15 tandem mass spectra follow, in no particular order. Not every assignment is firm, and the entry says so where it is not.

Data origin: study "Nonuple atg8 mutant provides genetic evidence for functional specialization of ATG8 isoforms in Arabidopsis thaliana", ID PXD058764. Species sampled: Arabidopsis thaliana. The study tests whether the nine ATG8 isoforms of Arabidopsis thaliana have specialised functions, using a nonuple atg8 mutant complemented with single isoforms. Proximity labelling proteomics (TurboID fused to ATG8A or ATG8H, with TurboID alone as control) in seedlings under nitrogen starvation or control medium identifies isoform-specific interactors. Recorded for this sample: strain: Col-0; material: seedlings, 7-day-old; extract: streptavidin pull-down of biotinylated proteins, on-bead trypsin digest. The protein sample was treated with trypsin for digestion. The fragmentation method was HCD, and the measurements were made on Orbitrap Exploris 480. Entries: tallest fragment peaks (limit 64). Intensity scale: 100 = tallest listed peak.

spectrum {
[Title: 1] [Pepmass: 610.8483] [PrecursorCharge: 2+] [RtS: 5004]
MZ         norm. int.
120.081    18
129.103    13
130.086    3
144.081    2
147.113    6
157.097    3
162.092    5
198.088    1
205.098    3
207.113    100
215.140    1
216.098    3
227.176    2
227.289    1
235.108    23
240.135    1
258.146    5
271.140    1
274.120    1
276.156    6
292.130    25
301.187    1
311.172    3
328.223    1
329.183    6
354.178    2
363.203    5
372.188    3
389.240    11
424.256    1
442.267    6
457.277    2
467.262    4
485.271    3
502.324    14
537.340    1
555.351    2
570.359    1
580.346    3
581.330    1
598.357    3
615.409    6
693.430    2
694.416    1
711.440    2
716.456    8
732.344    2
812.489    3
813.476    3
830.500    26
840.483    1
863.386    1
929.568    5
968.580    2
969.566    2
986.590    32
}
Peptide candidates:
- SFGVNTILLEK	near certain, 99%
PTMs: none
Elemental formula: C56H93N13O17
Mass error: +0.7 ppm
Identified fragments:
207.113,a2
986.590,y9
830.500,y7
292.130,b3
235.108,b2
120.081,immonium F
502.324,y4
129.103,y1-H2O
389.240,y3
716.456,y6
442.267,int(NTIL)
276.156,y2
615.409,y5
329.183,int(NTI)
147.113,y1
929.568,y8
258.146,y2-H2O
372.188,int(GVNT)
216.098,int(NT)
813.476,y7-NH3
311.172,int(NTI-H2O)
205.098,int(FG)
812.489,y7-H2O
157.097,int(GV)
130.086,y1-NH3
969.566,y9-NH3
227.176,int(IL)
968.580,y9-H2O
328.223,int(TIL)
271.140,int(GVN)
215.140,int(TI)
198.088,int(NT-H2O)
274.120,b3-H2O

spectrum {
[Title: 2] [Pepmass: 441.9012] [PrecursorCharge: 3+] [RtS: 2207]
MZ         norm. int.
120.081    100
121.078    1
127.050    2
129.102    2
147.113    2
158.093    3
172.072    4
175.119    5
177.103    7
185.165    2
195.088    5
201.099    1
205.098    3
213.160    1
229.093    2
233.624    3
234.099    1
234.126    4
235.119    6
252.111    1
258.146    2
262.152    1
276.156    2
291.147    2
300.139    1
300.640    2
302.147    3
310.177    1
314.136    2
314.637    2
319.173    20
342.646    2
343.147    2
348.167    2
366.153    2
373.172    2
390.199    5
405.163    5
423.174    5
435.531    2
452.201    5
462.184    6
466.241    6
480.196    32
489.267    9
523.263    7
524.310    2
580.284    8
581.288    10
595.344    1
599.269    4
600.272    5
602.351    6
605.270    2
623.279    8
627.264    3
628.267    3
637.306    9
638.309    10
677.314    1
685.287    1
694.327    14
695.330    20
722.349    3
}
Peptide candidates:
- PHATTDVLVNEK	very likely, 90%
PTMs: none
Elemental formula: C57H94N16O20
Mass error: -0.9 ppm
Identified fragments:
489.267,y4
623.279,b6
602.351,y5
235.119,b2
390.199,y3
722.349,b7
605.270,b6-H2O
147.113,y1
258.146,y2-H2O
129.102,y1-H2O
276.156,y2
373.172,y3-NH3

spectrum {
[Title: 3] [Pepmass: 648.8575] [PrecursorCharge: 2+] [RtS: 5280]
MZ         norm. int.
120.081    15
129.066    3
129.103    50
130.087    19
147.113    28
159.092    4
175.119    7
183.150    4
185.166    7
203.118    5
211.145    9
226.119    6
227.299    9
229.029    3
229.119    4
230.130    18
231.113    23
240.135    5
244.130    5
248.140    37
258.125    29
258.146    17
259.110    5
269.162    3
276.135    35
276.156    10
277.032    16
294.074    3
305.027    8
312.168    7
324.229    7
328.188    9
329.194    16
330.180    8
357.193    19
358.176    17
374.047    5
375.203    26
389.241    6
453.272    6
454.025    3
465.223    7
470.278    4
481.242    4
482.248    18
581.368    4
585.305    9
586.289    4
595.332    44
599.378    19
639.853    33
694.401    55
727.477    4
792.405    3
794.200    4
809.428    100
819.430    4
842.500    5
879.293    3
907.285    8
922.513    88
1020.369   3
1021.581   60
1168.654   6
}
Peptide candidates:
- QFVIDVLH[Oxidation]PGR	likely, 75%
Identified fragments:
809.428,y7
922.513,y8
1021.581,y9
694.401,y6
595.332,y5
248.140,a2
276.135,b2
639.853,parent-H2O++
258.125,b2-H2O
375.203,b3
357.193,b3-H2O
482.248,y4
358.176,b3-NH3
329.194,y3
120.081,immonium F
328.188,int(VID)
585.305,b5-H2O
312.168,y3-NH3
465.223,y4-NH3
175.119,y1
1168.654,y10
259.110,b2-NH3
586.289,b5-NH3
481.242,int(DVLH[Oxidation])
229.119,int(ID)
470.278,b4-H2O
792.405,y7-NH3

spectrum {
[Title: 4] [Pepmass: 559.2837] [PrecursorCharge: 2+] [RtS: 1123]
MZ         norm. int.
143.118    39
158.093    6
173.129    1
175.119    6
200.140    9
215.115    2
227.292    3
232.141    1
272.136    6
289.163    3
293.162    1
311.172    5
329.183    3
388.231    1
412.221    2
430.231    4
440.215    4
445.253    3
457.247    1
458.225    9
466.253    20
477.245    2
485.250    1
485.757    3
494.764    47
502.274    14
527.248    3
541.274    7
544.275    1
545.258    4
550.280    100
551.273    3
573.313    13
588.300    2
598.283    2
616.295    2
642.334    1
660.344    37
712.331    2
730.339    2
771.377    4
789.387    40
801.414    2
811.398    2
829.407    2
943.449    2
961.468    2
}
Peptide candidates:
- EGK[Methyl]ESAGGVGGR	very likely, 90%
PTMs: methylation on K3
Elemental formula: C44H76N16O18
Mass error: +0.4 ppm
Identified fragments:
550.280,parent-H2O++
494.764,y11++
789.387,y9
660.344,y8
466.253,y10++
502.274,y6
573.313,y7
458.225,b4
200.140,int(GK[Methyl])
175.119,y1
272.136,y3-NH3
158.093,y1-NH3
311.172,b3-H2O
440.215,b4-H2O
430.231,a4
771.377,y9-H2O
545.258,b5
485.757,y11-H2O++
329.183,b3
289.163,y3
445.253,y5
527.248,b5-H2O
616.295,b6
730.339,b8
598.283,b6-H2O
215.115,y2-NH3
712.331,b8-H2O
943.449,b11
829.407,b9
801.414,a9
811.398,b9-H2O
588.300,a6
388.231,y4
642.334,y8-H2O
457.247,y10-H2O++
232.141,y2
485.250,y6-NH3

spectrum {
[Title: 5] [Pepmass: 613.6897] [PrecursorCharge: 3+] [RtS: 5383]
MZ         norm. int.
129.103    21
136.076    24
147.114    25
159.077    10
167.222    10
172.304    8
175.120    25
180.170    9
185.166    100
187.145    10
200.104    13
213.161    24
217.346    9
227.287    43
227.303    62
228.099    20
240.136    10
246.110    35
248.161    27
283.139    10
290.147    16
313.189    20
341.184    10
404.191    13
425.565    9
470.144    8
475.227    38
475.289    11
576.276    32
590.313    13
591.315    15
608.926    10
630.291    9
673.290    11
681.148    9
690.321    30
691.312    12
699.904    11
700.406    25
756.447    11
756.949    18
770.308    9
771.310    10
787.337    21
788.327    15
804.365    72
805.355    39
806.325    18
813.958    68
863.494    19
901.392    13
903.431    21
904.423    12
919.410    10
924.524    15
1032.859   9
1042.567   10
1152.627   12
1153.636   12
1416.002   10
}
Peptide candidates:
- LVDLSLRPELLN[Deamidated]NLTK	very likely, 95%
PTMs: deamidation on N12
Elemental formula: C82H143N21O26
Mass error: -2.2 ppm
Identified fragments:
185.166,a2
813.958,y14++
248.161,y2
147.114,y1
213.161,b2
129.103,y1-H2O
863.494,y15++
756.949,y13++ isotope
590.313,y5
699.904,y12++
475.289,y4
756.447,y13++

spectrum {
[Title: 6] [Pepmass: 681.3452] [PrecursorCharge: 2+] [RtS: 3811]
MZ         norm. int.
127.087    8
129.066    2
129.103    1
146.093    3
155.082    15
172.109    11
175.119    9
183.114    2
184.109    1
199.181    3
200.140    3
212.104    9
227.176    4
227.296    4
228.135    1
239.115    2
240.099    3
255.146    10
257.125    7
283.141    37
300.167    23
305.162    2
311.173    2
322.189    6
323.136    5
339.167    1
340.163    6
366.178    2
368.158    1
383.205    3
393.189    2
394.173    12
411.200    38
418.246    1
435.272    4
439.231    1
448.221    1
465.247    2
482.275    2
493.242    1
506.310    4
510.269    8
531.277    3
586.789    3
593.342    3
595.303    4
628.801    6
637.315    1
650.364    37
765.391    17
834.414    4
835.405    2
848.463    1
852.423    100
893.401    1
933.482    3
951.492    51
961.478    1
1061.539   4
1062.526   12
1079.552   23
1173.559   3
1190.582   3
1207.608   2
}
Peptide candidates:
- [Delta:H(2)C(2)]-AGQQVSDGSALFR	very likely, 85%
PTMs: an acetaldehyde adduct on the N-terminus
Mass error: +1.7 ppm
Identified fragments:
852.423,y8
951.492,y9
411.200,b4
650.364,y6
283.141,b3
1079.552,y10
765.391,y7
155.082,b2
1062.526,y10-NH3
394.173,b4-NH3
255.146,a3
175.119,y1
127.087,a2
510.269,b5
257.125,int(QQ)
322.189,y2
506.310,y4
1061.539,y10-H2O
435.272,y3
834.414,y8-H2O
595.303,y11-H2O++
383.205,a4
531.277,y10-H2O++
933.482,y9-H2O
1190.582,y11-NH3
593.342,y5
200.140,int(QV-CO)
305.162,y2-NH3
1207.608,y11
835.405,y8-NH3
482.275,a5
393.189,b4-H2O
228.135,int(QV)
493.242,b5-NH3
418.246,y3-NH3

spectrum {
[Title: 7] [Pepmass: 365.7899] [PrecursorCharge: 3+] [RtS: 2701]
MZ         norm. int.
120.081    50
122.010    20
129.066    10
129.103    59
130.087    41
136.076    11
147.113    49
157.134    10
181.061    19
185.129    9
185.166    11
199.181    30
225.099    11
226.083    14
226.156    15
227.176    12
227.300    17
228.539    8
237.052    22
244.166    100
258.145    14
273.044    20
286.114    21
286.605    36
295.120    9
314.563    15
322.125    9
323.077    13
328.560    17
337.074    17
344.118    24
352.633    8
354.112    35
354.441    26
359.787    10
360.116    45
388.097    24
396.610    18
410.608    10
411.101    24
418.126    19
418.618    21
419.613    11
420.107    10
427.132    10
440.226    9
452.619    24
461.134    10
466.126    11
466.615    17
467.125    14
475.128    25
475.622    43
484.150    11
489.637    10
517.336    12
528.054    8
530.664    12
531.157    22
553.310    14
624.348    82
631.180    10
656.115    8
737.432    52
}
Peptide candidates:
- QNC[Methylthio]DQFEK and a calcium ion in place of two protons (+37.947 Da), position not fixed by the fragments	very likely, 90%
Source protein: Albumin (ALB, P02769)
Species: Bos taurus
Identified fragments:
129.103,y1-H2O
120.081,immonium F
147.113,y1
360.116,parent-NH3+++
130.087,y1-NH3
344.118,y5-NH3++
418.618,y6-NH3++
418.126,y6-H2O++
258.145,y2-H2O
226.083,b2-NH3
225.099,b2-H2O
484.150,y7++
427.132,y6++
359.787,parent-H2O+++
528.054,b4-NH3
656.115,b5-NH3
352.633,y5++

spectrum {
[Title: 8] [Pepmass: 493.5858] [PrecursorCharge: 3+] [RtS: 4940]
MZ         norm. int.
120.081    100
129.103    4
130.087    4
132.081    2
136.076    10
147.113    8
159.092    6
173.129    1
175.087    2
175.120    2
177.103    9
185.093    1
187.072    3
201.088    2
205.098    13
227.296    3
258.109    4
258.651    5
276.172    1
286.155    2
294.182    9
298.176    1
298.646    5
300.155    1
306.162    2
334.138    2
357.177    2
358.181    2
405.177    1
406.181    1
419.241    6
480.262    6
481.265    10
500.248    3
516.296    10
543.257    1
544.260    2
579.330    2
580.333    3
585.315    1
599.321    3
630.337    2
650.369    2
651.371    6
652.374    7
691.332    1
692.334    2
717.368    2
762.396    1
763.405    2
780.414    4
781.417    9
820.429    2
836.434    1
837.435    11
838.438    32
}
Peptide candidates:
- VP[Oxidation]SIWYSNPPFR	long shot, 30%
- VPSIW[Oxidation]YSNPPFR	long shot, 30%
Identified fragments, assuming the first:
120.081,immonium F
136.076,immonium Y
516.296,y4
159.092,immonium W
419.241,y3
258.651,y4++
599.321,b5
500.248,int(P[Oxidation]SIW)
175.120,y1
630.337,y5
201.088,int(P[Oxidation]S)
717.368,y6
300.155,b3

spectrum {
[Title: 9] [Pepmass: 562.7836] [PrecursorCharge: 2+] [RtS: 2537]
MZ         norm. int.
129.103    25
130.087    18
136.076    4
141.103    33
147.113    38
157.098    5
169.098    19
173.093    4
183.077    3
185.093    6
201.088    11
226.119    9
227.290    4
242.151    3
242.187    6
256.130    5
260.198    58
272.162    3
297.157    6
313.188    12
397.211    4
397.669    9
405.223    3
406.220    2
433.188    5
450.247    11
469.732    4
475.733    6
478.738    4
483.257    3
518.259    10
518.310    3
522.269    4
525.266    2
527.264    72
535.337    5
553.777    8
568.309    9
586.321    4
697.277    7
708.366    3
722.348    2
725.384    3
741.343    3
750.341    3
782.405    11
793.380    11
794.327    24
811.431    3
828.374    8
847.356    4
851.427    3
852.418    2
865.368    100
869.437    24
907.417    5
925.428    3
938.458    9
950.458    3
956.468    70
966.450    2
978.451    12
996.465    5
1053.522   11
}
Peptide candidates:
- APSSGSIQDLK and a sodium ion in place of a proton (+21.982 Da), position not fixed by the fragments	very likely, 90%
Identified fragments:
865.368,b9
527.264,y10++
956.468,y9
260.198,y2
147.113,y1
141.103,a2
129.103,y1-H2O
869.437,y8
169.098,b2
130.087,y1-NH3
978.451,b10
1053.522,y10
782.405,y7
518.259,y10-H2O++
938.458,y9-H2O
553.777,parent-H2O++
185.093,int(PS)
242.187,y2-H2O
157.098,int(PS-CO)
256.130,b3
397.211,y3
469.732,y9-H2O++
478.738,y9++
847.356,b9-H2O
242.151,int(IQ)
725.384,y6
851.427,y8-H2O
950.458,a10
852.418,y8-NH3
525.266,y4

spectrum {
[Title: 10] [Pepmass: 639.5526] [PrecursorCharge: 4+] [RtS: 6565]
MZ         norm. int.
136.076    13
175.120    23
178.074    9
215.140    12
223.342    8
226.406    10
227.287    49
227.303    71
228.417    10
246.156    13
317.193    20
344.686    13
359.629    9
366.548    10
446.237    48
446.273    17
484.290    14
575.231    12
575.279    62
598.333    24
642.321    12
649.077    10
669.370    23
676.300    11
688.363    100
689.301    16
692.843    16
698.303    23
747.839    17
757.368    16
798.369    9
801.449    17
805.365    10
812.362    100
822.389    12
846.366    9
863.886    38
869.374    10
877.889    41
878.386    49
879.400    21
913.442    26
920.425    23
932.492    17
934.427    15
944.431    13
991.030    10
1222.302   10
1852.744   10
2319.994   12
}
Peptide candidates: no confident match

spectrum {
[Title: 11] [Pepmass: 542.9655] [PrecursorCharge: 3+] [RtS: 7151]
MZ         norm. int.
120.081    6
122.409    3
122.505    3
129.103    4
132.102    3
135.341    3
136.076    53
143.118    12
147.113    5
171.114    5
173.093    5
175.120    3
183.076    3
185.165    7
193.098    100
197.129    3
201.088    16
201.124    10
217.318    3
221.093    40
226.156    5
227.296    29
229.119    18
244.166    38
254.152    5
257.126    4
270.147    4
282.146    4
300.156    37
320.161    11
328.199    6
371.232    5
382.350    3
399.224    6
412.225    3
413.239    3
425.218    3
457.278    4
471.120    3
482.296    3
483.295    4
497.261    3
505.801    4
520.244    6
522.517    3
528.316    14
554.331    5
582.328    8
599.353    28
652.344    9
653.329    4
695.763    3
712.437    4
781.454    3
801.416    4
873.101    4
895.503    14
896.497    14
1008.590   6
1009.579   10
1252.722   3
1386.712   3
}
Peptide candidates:
- GYVEAVLNS[Dehydrated]LAANVPK	very likely, 90%
PTMs: dehydration on S9
Elemental formula: C74H119N19O22
Mass error: -1.9 ppm
Identified fragments:
193.098,a2
136.076,immonium Y
221.093,b2
244.166,y2
300.156,int(VEA)
599.353,y6
229.119,int(VE)
201.088,int(EA)
528.316,y5
895.503,y9
143.118,int(AV-CO)
320.161,b3
201.124,int(VE-CO)
582.328,y6-NH3
1008.590,y10
399.224,int(VEAV)
520.244,b5
173.093,int(EA-CO)
226.156,y2-H2O
171.114,int(AV)
554.331,y11++
254.152,int(S[Dehydrated]LA)
147.113,y1
712.437,y7
457.278,y4
257.126,int(AAN)
282.146,int(VEA-H2O)
129.103,y1-H2O
781.454,y8
197.129,int(VP)
183.076,int(EA-H2O)
413.239,int(EAVL)

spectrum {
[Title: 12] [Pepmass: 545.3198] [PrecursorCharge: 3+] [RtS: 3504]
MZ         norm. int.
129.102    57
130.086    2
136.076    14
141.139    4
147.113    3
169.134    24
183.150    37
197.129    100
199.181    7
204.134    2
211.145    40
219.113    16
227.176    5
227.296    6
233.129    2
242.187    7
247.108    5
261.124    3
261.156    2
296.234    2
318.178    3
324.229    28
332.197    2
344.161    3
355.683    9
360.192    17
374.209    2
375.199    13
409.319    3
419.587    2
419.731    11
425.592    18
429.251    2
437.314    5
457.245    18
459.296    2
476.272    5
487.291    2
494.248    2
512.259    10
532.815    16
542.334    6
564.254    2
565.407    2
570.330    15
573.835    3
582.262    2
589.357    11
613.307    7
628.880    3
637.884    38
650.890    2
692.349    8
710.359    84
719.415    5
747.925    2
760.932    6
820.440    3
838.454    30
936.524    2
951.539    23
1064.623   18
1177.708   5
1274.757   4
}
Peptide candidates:
- [Delta:H(2)C(2)]-IGYPIIIKPTHGGGGK	very likely, 85%
PTMs: an acetaldehyde adduct on the N-terminus
Mass error: +1.5 ppm
Identified fragments:
197.129,b2
710.359,y8
129.102,y1-H2O
211.145,int(PI)
637.884,y13++
183.150,int(PI-CO)
838.454,y9
324.229,int(PII)
169.134,a2
951.539,y10
1064.623,y11
457.245,b4
425.592,y13+++
360.192,b3
532.815,y11++
570.330,b5
136.076,immonium Y
375.199,y5
419.731,y9++
589.357,y12++
512.259,y6
355.683,y8++
692.349,y8-H2O
242.187,int(IK)
199.181,int(II-CO)
613.307,y7
542.334,a5
437.314,int(PIII)
476.272,y10++
227.176,int(II)
1177.708,y12
719.415,y14++
1274.757,y13
261.124,int(YP)
628.880,y13-H2O++
147.113,y1
820.440,y9-H2O
318.178,y4
130.086,y1-NH3
374.209,int(YPI)
565.407,int(PIIIK)
261.156,y3
204.134,y2
747.925,y15++
429.251,a4
332.197,a3
233.129,int(YP-CO)
487.291,int(YPII)

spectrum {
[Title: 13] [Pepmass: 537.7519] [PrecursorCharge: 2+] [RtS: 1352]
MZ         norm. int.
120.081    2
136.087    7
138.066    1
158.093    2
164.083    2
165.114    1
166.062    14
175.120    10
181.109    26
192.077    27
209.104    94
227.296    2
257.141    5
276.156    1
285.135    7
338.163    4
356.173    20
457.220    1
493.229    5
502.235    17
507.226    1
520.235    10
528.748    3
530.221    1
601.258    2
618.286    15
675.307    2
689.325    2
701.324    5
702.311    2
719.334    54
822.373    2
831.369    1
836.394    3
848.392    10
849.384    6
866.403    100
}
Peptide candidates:
- AHFTASS[Dehydrated]SER	long shot, 30%
- AHFTAS[Dehydrated]SSER	long shot, 30%
- AHFTASSS[Dehydrated]ER	long shot, 15%
- AHFTASSSE[Dehydrated]R	long shot, 10%
Source protein: Large ribosomal subunit protein uL24z (RPL26A, P51414)
Species: Arabidopsis thaliana
Identified fragments, assuming the first:
866.403,y8
209.104,b2
719.334,y7
181.109,a2
356.173,b3
502.235,y9++
618.286,y6
175.120,y1
848.392,y8-H2O
285.135,int(HF)
849.384,y8-NH3
701.324,y7-H2O
257.141,int(HF-CO)
493.229,y9-H2O++
338.163,b3-H2O
528.748,parent-H2O++
702.311,y7-NH3
120.081,immonium F
158.093,y1-NH3
601.258,y6-NH3
530.221,y5-NH3
457.220,b4

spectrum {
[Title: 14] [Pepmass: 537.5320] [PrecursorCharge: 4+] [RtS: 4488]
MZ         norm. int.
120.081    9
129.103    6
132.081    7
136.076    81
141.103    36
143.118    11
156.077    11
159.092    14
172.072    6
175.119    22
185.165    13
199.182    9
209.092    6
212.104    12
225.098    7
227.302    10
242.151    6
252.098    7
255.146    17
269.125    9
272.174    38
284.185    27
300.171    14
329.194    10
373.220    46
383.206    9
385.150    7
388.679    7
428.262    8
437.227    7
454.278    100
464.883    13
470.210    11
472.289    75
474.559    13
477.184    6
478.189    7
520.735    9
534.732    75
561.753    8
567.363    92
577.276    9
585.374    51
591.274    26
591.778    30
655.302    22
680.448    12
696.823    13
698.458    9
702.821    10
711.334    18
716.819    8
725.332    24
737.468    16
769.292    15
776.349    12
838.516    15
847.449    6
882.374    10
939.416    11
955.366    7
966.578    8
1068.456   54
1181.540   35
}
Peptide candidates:
- LWHSHDYEIQT[Dehydrated]GLLVTPR	likely, 80%
Identified fragments:
454.278,y4-H2O
567.363,y5-H2O
136.076,immonium Y
472.289,y4
534.732,b8++
1068.456,b8
585.374,y5
373.220,y3
272.174,y2
1181.540,b9
591.778,b9++ isotope
284.185,y5-H2O++
591.274,b9++
725.332,b12++
655.302,b10++
175.119,y1
255.146,y2-NH3
737.468,y7-H2O
838.516,y8
300.171,b2
159.092,immonium W
696.823,b11++
464.883,b11+++
212.104,int(QT[Dehydrated])
680.448,y6-H2O
776.349,b6
470.210,b7++
939.416,b7
269.125,int(QT[Dehydrated]G)
698.458,y6
966.578,y9
716.819,b12-NH3++
225.098,int(HS)
437.227,b3
388.679,b6++
477.184,int(HSHD)
242.151,int(IQ)

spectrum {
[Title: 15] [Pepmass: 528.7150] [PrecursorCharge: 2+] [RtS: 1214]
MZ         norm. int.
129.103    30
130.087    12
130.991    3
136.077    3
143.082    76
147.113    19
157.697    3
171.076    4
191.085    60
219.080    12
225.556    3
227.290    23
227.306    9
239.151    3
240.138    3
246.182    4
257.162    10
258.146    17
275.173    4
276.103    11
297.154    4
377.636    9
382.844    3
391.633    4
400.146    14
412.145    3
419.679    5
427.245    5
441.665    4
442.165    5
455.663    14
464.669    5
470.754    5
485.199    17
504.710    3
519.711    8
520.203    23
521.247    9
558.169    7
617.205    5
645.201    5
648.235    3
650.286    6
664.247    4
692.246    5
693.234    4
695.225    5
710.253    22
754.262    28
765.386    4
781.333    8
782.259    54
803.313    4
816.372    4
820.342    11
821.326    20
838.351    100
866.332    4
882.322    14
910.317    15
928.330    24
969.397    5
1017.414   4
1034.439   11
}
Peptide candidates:
- SMGMESHQK with a sodium ion in place of a proton (+21.982 Da) (unlocalised)	very likely, 90%
Identified fragments:
838.351,y7
191.085,a2
782.259,b7
129.103,y1-H2O
754.262,a7
520.203,parent-NH3++
821.326,y7-NH3
147.113,y1
258.146,y2-NH3
485.199,y8++
910.317,b8
882.322,a8
455.663,b8++
219.080,b2
130.087,y1-NH3
276.103,b3
820.342,y7-H2O
257.162,y2-H2O
781.333,y6
519.711,parent-H2O++
558.169,b5
650.286,y5
645.201,b6
419.679,y7++
617.205,a6
969.397,y8
391.633,b7++
275.173,y2